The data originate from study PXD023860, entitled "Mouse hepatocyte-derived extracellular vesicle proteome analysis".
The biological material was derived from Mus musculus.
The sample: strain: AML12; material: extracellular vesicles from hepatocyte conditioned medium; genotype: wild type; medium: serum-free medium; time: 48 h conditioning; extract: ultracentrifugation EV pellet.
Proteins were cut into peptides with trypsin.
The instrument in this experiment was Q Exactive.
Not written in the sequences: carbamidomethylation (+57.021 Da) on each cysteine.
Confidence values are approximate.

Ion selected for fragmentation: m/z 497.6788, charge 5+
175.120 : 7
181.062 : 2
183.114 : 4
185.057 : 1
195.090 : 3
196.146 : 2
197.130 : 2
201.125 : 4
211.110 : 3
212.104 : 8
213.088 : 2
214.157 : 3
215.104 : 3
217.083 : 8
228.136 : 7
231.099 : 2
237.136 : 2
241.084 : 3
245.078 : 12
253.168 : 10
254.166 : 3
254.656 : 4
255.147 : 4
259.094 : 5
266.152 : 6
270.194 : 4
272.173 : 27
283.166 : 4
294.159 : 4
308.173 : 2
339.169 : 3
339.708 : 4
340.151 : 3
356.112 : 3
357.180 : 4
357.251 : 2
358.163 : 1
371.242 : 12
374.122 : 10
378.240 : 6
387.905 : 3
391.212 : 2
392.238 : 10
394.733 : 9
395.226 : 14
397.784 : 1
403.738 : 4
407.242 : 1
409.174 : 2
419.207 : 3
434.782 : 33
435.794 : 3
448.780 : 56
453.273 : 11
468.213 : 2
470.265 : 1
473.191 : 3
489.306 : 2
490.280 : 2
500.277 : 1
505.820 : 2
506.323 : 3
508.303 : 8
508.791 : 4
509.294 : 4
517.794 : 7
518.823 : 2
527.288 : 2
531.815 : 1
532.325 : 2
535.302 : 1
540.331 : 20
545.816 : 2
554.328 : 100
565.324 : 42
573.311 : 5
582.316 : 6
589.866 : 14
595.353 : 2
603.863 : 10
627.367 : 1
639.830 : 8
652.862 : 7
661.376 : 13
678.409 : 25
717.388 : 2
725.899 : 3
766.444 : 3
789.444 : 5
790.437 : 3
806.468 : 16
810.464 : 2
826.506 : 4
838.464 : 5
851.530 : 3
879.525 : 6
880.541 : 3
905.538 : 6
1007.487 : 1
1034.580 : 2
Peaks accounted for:
mz,ion
175.120,y1
272.173,y2
371.242,y3
508.303,y4
254.656,y4^2
565.324,y5
283.166,y5^2
678.409,y6
339.708,y6^2
806.468,y7
403.738,y7^2
905.538,y8
453.273,y8^2
1034.580,y9
517.794,y9^2
582.316,y10^2
639.830,y11^2
270.194,b2
392.238,b6^2
448.780,b7^2
554.328,b9^2
603.863,b10^2
661.376,b11^2
725.899,b12^2
527.288,b13^3
255.147,y2-NH3
789.444,y7-NH3
395.226,y7-NH3^2
508.791,y9-H2O^2
573.311,y10-H2O^2
253.168,b2-NH3
506.323,b4-NH3
766.444,b6-NH3
879.525,b7-NH3
545.816,b9-NH3^2
595.353,b10-NH3^2
652.862,b11-NH3^2
717.388,b12-NH3^2
195.090,internal GH
197.130,internal VP
212.104,internal PN
215.104,internal VD
217.083,internal DE-CO
228.136,internal VQ
231.099,internal EE-CO
237.136,internal HV
241.084,internal EE-H2O
245.078,internal DE
259.094,internal EE
294.159,internal GHV
308.173,internal IGH
339.169,internal EVQ-H2O
340.151,internal EEV-H2O
356.112,internal DEE-H2O
357.180,internal EVQ
358.163,internal EEV
374.122,internal DEE
391.212,internal GHVP
407.242,internal IGHV
470.265,internal EVQI
473.191,internal VDEE
627.367,internal PRPYL
509.294,y9-H2O^2 iso1
Plausible peptides:
#1 LRPRPYLPNVDEEVQIGHVPR (prob. 0.99)
Modified residues: none
Elemental formula: C111H178N34O31
Theoretical neutral mass: 2483.3397 Da
Precursor mass error: +7.2 ppm
Bonds covered: 15 of 20
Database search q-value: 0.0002
From protein: Fibronectin (Fn1, P11276)
Protein's organism: Mus musculus
Order not shown by the fragments: L1-R2, P3-Y6, P8-N9